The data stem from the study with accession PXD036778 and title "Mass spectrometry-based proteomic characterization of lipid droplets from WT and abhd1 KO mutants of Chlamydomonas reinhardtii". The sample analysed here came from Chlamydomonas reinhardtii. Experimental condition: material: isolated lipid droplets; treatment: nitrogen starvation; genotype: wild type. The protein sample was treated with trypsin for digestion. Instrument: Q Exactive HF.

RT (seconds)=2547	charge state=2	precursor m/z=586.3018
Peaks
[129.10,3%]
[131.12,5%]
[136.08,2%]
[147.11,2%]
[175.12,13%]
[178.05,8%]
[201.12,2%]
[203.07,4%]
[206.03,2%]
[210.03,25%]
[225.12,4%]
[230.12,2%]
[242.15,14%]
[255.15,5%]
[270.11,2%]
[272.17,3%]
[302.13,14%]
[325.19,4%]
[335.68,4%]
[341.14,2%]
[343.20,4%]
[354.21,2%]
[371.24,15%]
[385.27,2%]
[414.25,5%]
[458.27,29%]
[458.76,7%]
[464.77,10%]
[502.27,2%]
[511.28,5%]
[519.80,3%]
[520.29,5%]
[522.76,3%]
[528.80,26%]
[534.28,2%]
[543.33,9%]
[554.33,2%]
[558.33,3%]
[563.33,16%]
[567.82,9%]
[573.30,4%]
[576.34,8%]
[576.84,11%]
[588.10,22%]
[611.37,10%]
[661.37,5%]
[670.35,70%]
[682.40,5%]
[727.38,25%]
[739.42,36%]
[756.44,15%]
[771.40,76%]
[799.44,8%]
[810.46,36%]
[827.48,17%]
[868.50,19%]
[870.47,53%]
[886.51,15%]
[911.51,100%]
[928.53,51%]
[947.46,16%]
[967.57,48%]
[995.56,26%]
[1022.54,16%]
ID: SDVVTPDSVPR (firm, 99%)
Modifications: none
Molecular formula: C49H82N14O19
Calculated monoisotopic mass: 1170.5881 Da
Precursor mass error: +0.8 ppm
Explained intensity: 30%
Protein: Uncharacterized protein (CHLRE_14g614350v5, A8JAP8)
Protein's organism: Chlamydomonas reinhardtii
Fragment annotation:
175.12	y1
203.07	b2
255.15	y2-NH3
272.17	y2
302.13	b3
335.68	y6++
354.21	y3-NH3
371.24	y3
458.27	y4
573.30	y5
670.35	y6
771.40	y7
870.47	y8